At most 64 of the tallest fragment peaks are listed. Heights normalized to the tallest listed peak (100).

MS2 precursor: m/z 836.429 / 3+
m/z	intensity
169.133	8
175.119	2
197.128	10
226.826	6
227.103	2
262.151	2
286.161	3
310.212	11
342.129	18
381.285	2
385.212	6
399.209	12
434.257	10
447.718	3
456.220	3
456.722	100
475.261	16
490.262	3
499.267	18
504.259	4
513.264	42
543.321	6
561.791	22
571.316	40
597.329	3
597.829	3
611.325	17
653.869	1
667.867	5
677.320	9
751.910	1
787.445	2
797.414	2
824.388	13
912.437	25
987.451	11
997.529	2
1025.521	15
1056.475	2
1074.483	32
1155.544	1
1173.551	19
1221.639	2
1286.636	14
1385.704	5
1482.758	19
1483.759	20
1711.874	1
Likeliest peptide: [TMTpro]-EHPEDIPVLVSYFSDNVSR
Probability: 0.99
Explained intensity: 92%; Cleavages seen: 15 of 18
Peak annotations:
169.133	8	PV-CO internal
175.119	2	y1
197.128	10	PV internal
226.826	6	none
227.103	2	PE internal
262.151	2	y2
286.161	3	b2^2+
310.212	11	IPV internal
342.129	18	PED internal
381.285	2	none
385.212	6	none
399.209	12	b4^2+
434.257	10	b1
447.718	3	b5-H2O^2+
456.220	3	none
456.722	100	b5^2+
475.261	16	y4
490.262	3	none
499.267	18	none
504.259	4	b6-H2O^2+
513.264	42	b6^2+
543.321	6	a2
561.791	22	b7^2+
571.316	40	b2
597.329	3	none
597.829	3	none
611.325	17	b8^2+
653.869	1	none
667.867	5	b9^2+
677.320	9	y6
751.910	1	b11-H2O^2+
787.445	2	none
797.414	2	b4
824.388	13	y7
912.437	25	b5
987.451	11	y8
997.529	2	a6
1025.521	15	b6
1056.475	2	y9-H2O
1074.483	32	y9
1155.544	1	y10-H2O
1173.551	19	y10
1221.639	2	b8
1286.636	14	y11
1385.704	5	y12
1482.758	19	y13
1483.759	20	y13 isotope
1711.874	1	none

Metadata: Species sampled: Bdellovibrio bacteriovorus HD100. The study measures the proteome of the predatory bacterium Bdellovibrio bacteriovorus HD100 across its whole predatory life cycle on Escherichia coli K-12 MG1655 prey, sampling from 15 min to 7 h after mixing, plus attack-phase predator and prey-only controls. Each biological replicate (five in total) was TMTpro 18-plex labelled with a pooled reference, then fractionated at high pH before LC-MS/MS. Digestion was done with trypsin. Measurements were performed with Orbitrap Fusion Lumos as the instrument.